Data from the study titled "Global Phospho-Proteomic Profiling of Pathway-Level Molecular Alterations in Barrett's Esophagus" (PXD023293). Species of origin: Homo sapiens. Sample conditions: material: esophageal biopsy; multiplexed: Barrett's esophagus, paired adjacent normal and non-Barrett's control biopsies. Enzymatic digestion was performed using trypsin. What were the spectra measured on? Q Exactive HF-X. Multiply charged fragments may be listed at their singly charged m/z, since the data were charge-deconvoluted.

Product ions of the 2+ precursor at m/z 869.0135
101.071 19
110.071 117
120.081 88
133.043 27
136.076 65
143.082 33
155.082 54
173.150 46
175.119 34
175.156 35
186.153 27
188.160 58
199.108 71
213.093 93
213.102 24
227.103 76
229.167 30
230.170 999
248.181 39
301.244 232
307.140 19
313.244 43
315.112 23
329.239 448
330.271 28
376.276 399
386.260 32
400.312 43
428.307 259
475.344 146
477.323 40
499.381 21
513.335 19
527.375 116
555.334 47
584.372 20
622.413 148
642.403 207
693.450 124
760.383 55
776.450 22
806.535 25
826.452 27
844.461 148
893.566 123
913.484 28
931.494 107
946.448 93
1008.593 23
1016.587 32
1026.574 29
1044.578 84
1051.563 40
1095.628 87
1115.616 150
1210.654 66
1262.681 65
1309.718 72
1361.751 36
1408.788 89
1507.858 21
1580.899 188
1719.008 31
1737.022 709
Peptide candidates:
1) (+229.16)-VVVDSDSLAFVK(+229.16): confident, 99%
Molecular formula: C74[13C]8H135N15[15N]2O23
Protein match: Iron-sulfur cluster assembly 2 homolog, mitochondrial (ISCA2, Q86U28)
Protein's organism: Homo sapiens
Observed mass: 1736.012 Da
Peak assignments:
101.071 19 ?
110.071 117 ?
120.081 88 F immonium
133.043 27 ?
136.076 65 ?
143.082 33 ?
155.082 54 ?
173.150 46 ?
175.119 34 ?
175.156 35 ?
186.153 27 ?
188.160 58 ?
199.108 71 ?
213.093 93 ?
213.102 24 ?
227.103 76 ?
229.167 30 ?
230.170 999 intact tag
248.181 39 ?
301.244 232 a1
307.140 19 ?
313.244 43 ?
315.112 23 ?
329.239 448 b1
330.271 28 ?
376.276 399 y1
386.260 32 ?
400.312 43 a2
428.307 259 b2
475.344 146 y2
477.323 40 ?
499.381 21 a3
513.335 19 ?
527.375 116 b3
555.334 47 ?
584.372 20 ?
622.413 148 y3
642.403 207 b4
693.450 124 y4
760.383 55 ?
776.450 22 ?
806.535 25 y5
826.452 27 b6-H2O
844.461 148 b6
893.566 123 y6
913.484 28 b7-H2O
931.494 107 b7
946.448 93 ?
1008.593 23 y7
1016.587 32 a8
1026.574 29 b8-H2O
1044.578 84 b8
1051.563 40 ?
1095.628 87 y8
1115.616 150 b9
1210.654 66 y9
1262.681 65 b10
1309.718 72 y10
1361.751 36 b11
1408.788 89 y11
1507.858 21 ?
1580.899 188 ?
1719.008 31 ?
1737.022 709 parent